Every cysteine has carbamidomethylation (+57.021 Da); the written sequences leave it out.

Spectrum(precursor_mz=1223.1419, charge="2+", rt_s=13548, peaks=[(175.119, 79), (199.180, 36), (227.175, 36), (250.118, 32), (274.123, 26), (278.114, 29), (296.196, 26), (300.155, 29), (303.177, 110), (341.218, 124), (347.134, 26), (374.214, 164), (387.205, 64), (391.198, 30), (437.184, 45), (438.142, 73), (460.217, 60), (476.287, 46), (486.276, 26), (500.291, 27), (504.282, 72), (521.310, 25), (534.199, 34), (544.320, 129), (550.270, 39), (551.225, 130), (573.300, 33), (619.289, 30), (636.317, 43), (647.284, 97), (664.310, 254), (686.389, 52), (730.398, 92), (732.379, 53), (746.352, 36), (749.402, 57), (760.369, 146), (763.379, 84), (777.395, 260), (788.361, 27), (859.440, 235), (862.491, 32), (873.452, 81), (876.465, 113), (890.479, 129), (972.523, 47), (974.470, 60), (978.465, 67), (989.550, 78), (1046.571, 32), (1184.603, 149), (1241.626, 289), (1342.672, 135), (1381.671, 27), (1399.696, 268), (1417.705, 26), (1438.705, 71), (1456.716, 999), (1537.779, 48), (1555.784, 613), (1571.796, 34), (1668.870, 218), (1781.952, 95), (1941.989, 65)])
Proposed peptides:
1) LINYCLIVGGTGPLDEWGIAGAR (90%)
Molecular formula: C110H173N29O32S
Error: +7.0 ppm
Matched intensity: 88%
Bond coverage: 18 of 22
Observed mass: 2444.269 Da
Ions assigned:
m/z 175.119: y1
m/z 199.180: a2
m/z 227.175: b2
m/z 250.118: internal-NY-CO
m/z 274.123: internal-CL
m/z 278.114: internal-NY
m/z 303.177: y3
m/z 341.218: b3
m/z 374.214: y4
m/z 387.205: internal-CLI
m/z 391.198: internal-INY
m/z 437.184: internal-YCL
m/z 438.142: internal-NYC
m/z 476.287: a4
m/z 486.276: internal-CLIV
m/z 504.282: b4
m/z 544.320: y6
m/z 550.270: internal-YCLI
m/z 551.225: internal-INYC
m/z 636.317: a5
m/z 647.284: b5-NH3
m/z 664.310: b5
m/z 730.398: y7
m/z 749.402: a6
m/z 760.369: b6-NH3
m/z 777.395: b6
m/z 859.440: y8
m/z 862.491: a7
m/z 873.452: b7-NH3
m/z 890.479: b7
m/z 972.523: b8-NH3
m/z 974.470: y9
m/z 989.550: b8
m/z 1046.571: b9
m/z 1184.603: y11
m/z 1241.626: y12
m/z 1342.672: y13
m/z 1399.696: y14
m/z 1438.705: y15-H2O
m/z 1456.716: y15
m/z 1537.779: y16-H2O
m/z 1555.784: y16
m/z 1668.870: y17
m/z 1781.952: y18
m/z 1941.989: y19

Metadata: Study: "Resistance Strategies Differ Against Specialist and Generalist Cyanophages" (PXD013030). Recorded for this sample: organism: Synechococcus; treatment: cyanophage infection. enzyme=trypsin. The fragmentation method was HCD, and the measurements were made on Q Exactive.